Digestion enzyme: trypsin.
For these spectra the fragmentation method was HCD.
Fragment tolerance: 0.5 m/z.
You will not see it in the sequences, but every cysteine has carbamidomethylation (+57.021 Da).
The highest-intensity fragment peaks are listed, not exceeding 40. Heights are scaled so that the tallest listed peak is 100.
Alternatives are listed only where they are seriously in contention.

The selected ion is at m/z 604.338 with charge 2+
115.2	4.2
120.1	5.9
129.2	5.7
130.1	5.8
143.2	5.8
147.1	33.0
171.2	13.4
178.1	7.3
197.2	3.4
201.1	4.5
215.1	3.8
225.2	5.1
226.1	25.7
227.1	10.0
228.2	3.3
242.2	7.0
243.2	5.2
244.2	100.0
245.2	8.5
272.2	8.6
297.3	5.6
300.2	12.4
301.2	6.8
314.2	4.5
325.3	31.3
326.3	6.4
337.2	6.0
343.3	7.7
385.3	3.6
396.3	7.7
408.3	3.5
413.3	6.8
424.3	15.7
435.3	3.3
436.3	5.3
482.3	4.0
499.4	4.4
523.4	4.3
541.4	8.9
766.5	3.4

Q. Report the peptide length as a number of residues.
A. 11 residues long.

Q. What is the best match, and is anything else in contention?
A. VAELQPQVVPQ (confidence 99%)

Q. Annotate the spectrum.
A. y(1)-H2O 129.2 | y(1)-NH3 130.1 | a(2) 143.2 | y(1) 147.1 | b(2) 171.2 | y(2)-H2O 226.1 | y(2) 244.2 | a(3) 272.2 | b(3) 300.2 | y(3)-H2O 325.3 | y(3) 343.3 | a(4) 385.3 | b(4) 413.3 | y(4)-H2O 424.3 | b(5)-H2O 523.4 | b(5) 541.4 | b(7) 766.5

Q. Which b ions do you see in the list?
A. b2, b3, b4, b5 and b7.